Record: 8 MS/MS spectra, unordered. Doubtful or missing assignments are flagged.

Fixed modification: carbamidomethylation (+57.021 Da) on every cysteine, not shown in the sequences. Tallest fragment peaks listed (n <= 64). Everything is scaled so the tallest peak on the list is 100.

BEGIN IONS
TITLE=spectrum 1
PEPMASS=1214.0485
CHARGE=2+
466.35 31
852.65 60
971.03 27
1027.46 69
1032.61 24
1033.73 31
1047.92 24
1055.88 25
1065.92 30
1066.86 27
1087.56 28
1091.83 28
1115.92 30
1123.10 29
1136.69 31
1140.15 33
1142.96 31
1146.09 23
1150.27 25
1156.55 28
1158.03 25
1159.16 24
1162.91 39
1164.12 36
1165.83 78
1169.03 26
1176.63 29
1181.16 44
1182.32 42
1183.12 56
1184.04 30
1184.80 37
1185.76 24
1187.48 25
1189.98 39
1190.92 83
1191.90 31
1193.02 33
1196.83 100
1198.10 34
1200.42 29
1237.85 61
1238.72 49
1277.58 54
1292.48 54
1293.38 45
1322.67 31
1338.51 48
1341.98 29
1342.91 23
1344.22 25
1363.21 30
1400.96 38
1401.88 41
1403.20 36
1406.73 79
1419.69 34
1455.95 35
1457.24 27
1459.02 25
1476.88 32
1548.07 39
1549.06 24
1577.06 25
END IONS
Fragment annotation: 466.35 is y4 | 852.65 is y8 | 1065.92 is y10 | 1237.85 is y12 | 1400.96 is y13 | 1548.07 is y14 | 1027.46 is b8 | 1190.92 is b9 | 1476.88 is b12 | 1459.02 is b12-H2O | 1047.92 is y18^2 or y10-H2O | 1191.90 is b9 iso1 | 1238.72 is y12 iso1 | 1401.88 is y13 iso1 | 1549.06 is y14 iso1
Leading candidate: AFDLSW(diox)QFYGDNVGETVSFGR [long shot, 35%]

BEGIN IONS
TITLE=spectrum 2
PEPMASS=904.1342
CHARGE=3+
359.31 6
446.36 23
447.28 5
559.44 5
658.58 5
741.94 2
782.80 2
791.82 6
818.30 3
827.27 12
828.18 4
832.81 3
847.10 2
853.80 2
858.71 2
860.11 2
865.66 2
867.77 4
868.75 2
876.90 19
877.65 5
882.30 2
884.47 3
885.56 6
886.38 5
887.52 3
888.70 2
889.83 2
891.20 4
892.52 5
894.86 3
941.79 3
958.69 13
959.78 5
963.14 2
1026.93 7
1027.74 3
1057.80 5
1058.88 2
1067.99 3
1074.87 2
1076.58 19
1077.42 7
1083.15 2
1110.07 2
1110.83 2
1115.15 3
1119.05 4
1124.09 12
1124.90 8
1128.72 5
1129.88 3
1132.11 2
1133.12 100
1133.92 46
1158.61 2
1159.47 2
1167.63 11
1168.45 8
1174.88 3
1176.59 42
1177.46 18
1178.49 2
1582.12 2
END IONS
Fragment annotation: 359.31 is y3 | 446.36 is y4 | 559.44 is y5 | 658.58 is y6 | 958.69 is y9 | 1057.80 is y10 | 1128.72 is y11 | 827.27 is b16^2 | 876.90 is b17^2 | 1133.12 is b22^2 | 1176.59 is b23^2 | 1124.09 is b22-H2O^2 | 1167.63 is b23-H2O^2 | 1076.58 is b11-H2O or b21^2 | 447.28 is y4 iso1 | 959.78 is y9 iso1 | 1058.88 is y10 iso1 | 1129.88 is y11 iso1
Leading candidate: DHIAPVASSTN(deam)IEFVAVGNEVLSPSR [toss-up, 55%]; else DHIAPVASSTNIEFVAVGNEVLSPSR at M+1 [long shot, 35%]

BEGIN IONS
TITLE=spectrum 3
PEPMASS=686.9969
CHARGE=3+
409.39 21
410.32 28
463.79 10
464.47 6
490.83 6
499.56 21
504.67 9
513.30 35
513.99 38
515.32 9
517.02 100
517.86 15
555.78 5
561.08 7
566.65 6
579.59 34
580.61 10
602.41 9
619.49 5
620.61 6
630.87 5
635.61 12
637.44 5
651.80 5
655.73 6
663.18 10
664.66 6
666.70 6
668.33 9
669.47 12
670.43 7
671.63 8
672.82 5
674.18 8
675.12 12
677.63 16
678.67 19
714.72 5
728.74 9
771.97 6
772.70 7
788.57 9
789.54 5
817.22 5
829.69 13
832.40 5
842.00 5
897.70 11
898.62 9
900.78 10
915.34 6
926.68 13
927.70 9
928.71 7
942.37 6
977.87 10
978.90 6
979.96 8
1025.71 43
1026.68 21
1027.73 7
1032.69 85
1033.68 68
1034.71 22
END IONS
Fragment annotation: 515.32 is y4 | 602.41 is y5 | 788.57 is y6 | 1032.69 is y8 | 517.02 is y8^2 | 566.65 is y9^2 | 900.78 is y15^2 | 926.68 is b8 | 463.79 is b8^2 | 1025.71 is b9 | 513.30 is b9^2 | 635.61 is b11^2 | 728.74 is b12^2 | 942.37 is b16^2 | 678.67 is y11-H2O^2 | 409.39 is b4-NH3 | 789.54 is y6 iso1 | 927.70 is b8 iso1 | 1026.68 is b9 iso1 | 1033.68 is y8 iso1
Leading candidate: KEPAEENQVPFWSNPER at M+2 [long shot, 35%]

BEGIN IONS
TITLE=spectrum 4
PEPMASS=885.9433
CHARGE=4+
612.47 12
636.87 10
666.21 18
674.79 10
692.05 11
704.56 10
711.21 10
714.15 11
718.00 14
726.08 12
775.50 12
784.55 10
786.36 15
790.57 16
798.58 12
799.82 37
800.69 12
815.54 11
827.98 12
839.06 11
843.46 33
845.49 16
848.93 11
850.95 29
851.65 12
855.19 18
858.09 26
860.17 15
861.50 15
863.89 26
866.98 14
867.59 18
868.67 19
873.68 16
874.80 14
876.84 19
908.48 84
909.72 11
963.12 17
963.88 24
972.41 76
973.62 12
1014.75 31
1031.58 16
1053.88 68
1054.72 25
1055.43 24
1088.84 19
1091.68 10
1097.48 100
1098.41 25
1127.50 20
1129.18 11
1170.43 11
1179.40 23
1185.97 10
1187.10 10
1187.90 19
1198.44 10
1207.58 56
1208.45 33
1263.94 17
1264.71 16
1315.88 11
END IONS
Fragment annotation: 784.55 is y8 | 799.82 is y16^2 | 1053.88 is y20^2 | 1097.48 is y21^2 | 1207.58 is y23^2 | 1263.94 is y24^2 | 843.46 is y24^3 | 1127.50 is b10 | 718.00 is b13^2 | 863.89 is b15^2 | 972.41 is y19^2 or b17^2
Leading candidate: VRDALTTEQLGYSYQ(deam)DTGDAWASARPTIVAGAR [toss-up, 50%]; else VRDALTTEQLGYSYQDTGDAWASARPTIVAGAR at M+1 [long shot, 15%]

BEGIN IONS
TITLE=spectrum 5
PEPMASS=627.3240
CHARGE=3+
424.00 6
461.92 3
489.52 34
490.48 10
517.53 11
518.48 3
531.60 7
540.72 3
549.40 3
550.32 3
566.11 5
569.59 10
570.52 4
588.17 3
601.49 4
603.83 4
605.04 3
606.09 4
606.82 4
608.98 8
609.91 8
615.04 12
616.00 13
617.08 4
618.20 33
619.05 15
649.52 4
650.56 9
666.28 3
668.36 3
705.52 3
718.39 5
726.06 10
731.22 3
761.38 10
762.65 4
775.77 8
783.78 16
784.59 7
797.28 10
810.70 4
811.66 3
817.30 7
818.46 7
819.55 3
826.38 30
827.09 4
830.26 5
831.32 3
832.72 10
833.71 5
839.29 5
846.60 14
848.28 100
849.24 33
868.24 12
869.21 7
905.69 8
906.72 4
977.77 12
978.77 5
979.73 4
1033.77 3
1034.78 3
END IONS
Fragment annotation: 549.40 is y5 | 650.56 is y6 | 846.60 is y8 | 588.17 is y11^2 | 783.78 is y14^2 | 848.28 is y15^2 | 705.52 is b6 | 905.69 is b8 | 1033.77 is b9 | 517.53 is b9^2 | 906.72 is b8 iso1
Leading candidate: AIEMM(ox)LLSKPVTSEEGK at M+1 [toss-up, 55%]; else AIEM(ox)MLLSKPVTSEEGK at M+1 [toss-up, 45%]

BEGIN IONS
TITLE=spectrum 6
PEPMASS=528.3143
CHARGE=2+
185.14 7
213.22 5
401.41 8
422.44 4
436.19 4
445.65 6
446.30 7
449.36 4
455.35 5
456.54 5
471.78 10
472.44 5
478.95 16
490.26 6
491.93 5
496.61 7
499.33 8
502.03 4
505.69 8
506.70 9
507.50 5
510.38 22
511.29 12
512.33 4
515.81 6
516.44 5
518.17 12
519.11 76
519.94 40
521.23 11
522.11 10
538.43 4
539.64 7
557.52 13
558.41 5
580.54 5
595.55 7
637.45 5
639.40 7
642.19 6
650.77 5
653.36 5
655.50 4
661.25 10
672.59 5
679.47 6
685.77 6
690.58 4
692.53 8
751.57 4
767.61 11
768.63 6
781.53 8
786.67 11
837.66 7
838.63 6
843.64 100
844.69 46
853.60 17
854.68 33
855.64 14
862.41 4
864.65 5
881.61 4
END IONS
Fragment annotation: 401.41 is y3 | 557.52 is y5 | 672.59 is y6 | 786.67 is y7 | 843.64 is y8 | 478.95 is y9^2 | 213.22 is b2 | 499.33 is b5 | 881.61 is b9 | 538.43 is b6-H2O | 637.45 is b7-H2O | 751.57 is b8-NH3 | 864.65 is b9-NH3 | 853.60 is a9 | 519.11 is parent-H2O^2 | 558.41 is y5 iso1 | 844.69 is y8 iso1
Leading candidate: VLGNDGVLLR [near certain, 99%]
Monoisotopic mass: 1054.6135 Da; Share of listed intensity explained: 46%; Order not fixed by the main ion series: G6-V7

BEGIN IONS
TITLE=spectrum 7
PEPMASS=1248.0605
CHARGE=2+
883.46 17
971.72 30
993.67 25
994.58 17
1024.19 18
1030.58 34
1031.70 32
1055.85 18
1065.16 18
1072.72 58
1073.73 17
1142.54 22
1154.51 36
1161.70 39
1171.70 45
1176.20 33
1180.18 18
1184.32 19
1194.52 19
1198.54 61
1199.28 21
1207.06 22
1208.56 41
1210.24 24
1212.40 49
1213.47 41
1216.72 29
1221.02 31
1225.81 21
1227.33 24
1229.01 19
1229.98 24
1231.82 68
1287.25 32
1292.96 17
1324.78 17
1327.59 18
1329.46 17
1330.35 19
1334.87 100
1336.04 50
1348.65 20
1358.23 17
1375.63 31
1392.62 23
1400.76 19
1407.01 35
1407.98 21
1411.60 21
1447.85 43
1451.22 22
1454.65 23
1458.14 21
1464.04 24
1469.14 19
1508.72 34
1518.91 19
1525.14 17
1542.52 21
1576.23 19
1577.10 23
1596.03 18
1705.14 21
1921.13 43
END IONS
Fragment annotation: 971.72 is y8 | 1072.72 is y9 | 1171.70 is y10 | 1334.87 is y11 | 1447.85 is y12 | 1518.91 is y13 | 1705.14 is y15 | 1921.13 is y17 | 1184.32 is y21^2 | 1161.70 is b11 | 1324.78 is b12 | 1030.58 is b10-H2O | 1073.73 is y9 iso1 | 1336.04 is y11 iso1
Leading candidate: QAEM(ox)VTDEGAIYVTSNAGYNW(diox)K [long shot, 35%]

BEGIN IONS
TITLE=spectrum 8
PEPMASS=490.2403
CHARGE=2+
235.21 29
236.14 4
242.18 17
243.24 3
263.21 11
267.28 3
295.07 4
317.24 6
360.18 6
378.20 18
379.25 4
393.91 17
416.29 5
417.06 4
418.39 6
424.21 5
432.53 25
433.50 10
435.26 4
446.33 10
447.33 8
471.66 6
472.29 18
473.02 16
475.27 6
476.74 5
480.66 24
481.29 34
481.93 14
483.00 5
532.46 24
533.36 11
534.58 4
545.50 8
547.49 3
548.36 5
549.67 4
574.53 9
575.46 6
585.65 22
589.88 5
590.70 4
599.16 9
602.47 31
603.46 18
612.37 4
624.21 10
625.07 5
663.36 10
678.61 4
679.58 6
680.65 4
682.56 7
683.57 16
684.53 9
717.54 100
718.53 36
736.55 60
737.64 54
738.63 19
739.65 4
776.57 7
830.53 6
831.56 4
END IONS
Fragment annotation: 317.24 is y3 | 545.50 is y5 | 602.47 is y6 | 717.54 is y7 | 263.21 is b2 | 378.20 is b3 | 435.26 is b4 | 548.36 is b5 | 663.36 is b6 | 776.57 is b7 | 360.18 is b3-H2O | 235.21 is a2 | 481.29 is parent-H2O^2 | 379.25 is b3 iso1 | 718.53 is y7 iso1
Leading candidate: N(deam)FDGLDLGK [very likely, 95%]
Monoisotopic mass: 978.4658 Da; Share of listed intensity explained: 36%; Order not fixed by the main ion series: N1-F2, G8-K9

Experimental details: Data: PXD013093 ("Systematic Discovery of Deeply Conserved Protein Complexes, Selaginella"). The sample was sourced from Selaginella moellendorffii. The proteins were cleaved with trypsin. Acquisition instrument: Orbitrap Fusion Lumos. Fragment masses are of low resolution, good to about 0.5 m/z.